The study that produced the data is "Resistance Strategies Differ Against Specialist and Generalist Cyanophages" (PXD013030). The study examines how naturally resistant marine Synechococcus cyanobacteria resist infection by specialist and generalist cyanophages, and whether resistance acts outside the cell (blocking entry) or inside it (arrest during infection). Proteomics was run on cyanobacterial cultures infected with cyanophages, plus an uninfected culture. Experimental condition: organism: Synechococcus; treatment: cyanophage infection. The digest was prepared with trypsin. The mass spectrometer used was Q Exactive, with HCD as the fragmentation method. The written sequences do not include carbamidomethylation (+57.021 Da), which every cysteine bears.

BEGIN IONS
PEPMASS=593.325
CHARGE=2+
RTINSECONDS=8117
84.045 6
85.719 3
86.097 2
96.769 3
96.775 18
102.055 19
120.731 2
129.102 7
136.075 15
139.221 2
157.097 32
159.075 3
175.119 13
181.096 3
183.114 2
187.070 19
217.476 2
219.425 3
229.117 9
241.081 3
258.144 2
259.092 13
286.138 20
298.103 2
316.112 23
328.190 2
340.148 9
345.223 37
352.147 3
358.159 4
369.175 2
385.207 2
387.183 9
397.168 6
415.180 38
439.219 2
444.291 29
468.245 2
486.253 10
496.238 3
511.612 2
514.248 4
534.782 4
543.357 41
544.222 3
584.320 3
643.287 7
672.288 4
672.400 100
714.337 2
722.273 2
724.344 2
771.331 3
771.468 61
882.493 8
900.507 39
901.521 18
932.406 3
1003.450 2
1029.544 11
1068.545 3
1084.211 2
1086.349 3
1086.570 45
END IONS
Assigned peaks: 84.05 [imm. E-H2O], 86.10 [imm. L/I], 102.06 [imm. E], 129.10 [a2], 157.10 [b2], 159.08 [internal GE-CO], 175.12 [y1], 187.07 [internal GE], 229.12 [internal EV], 241.08 [internal EE-H2O], 258.14 [a3], 259.09 [internal EE], 286.14 [b3], 298.10 [internal GEE-H2O], 316.11 [internal GEE], 328.19 [y6-NH3²⁺], 340.15 [internal EEV-H2O], 345.22 [y3], 358.16 [internal EEV], 385.21 [internal EVVG], 387.18 [a4], 397.17 [b4-H2O], 415.18 [b4], 444.29 [y4], 486.25 [a5], 496.24 [b5-H2O], 514.25 [b5], 534.78 [y10-H2O²⁺], 543.36 [y5], 584.32 [precursor-H2O²⁺], 643.29 [b6], 672.40 [y6], 724.34 [b7-H2O], 771.47 [y7], 882.49 [y8-H2O], 900.51 [y8], 1029.54 [y9], 1086.57 [y10]
Best candidate: VGEEVEVVGIR
Certainty: 0.99
Formula: C51H88N14O18 | Calculated monoisotopic mass: 1184.6401 Da | Bond coverage: 9 of 10 | Stretches of unproven order: G9-I10